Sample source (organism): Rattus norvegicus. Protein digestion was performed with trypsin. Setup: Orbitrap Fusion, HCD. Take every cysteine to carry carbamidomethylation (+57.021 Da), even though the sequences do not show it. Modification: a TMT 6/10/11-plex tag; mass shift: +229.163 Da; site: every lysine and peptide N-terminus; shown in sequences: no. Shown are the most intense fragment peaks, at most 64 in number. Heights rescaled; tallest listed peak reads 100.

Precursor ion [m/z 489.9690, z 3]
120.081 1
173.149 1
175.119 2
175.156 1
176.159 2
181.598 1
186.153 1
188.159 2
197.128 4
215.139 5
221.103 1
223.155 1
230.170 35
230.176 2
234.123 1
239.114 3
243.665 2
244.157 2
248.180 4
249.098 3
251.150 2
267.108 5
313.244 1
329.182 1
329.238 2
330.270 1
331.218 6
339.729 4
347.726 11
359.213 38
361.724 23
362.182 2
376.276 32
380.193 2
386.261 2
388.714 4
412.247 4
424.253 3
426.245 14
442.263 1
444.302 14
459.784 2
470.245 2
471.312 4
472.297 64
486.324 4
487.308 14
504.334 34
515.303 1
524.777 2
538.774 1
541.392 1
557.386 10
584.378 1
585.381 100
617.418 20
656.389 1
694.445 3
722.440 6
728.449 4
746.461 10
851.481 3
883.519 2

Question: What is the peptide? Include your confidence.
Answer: EILHEIQK
Posterior probability: 99%
Competing matches: none

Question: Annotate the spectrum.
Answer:
| m/z | ion |
|---|---|
| 223.155 | LH-CO internal |
| 230.170 | whole tag |
| 239.114 | HE-CO internal |
| 244.157 | y2-NH3 2+ |
| 249.098 | HE-H2O internal |
| 251.150 | LH internal |
| 267.108 | HE internal |
| 331.218 | a1 |
| 359.213 | b1 |
| 361.724 | b4 2+ |
| 362.182 | LHE-H2O internal |
| 376.276 | y1 |
| 380.193 | LHE internal |
| 426.245 | b5 2+ |
| 442.263 | y5 2+ |
| 444.302 | a2 |
| 472.297 | b2 |
| 486.324 | y2-H2O |
| 487.308 | y2-NH3 |
| 504.334 | y2 |
| 557.386 | a3 |
| 585.381 | b3 |
| 617.418 | y3 |
| 694.445 | a4 |
| 722.440 | b4 |
| 728.449 | y4-H2O |
| 746.461 | y4 |
| 851.481 | b5 |
| 883.519 | y5 |

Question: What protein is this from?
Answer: eIF-2-alpha kinase GCN2 (Eif2ak4, D4A7V9), residues 174 to 181.